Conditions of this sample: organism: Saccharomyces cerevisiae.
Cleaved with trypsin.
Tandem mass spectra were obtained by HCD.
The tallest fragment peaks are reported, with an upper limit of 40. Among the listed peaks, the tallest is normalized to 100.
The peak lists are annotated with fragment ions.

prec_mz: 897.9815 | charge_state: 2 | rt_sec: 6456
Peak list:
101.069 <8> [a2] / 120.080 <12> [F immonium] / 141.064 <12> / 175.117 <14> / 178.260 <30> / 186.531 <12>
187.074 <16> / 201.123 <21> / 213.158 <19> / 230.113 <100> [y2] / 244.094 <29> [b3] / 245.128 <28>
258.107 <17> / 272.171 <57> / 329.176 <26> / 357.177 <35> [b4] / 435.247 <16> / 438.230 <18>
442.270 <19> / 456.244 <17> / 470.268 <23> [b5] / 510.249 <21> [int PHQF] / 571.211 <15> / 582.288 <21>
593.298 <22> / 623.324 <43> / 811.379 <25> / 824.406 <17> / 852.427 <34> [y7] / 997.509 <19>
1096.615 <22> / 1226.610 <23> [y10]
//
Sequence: GADILVFNIPHQFLPN
Posterior probability: 0.75
Could also be: none of these, 0.25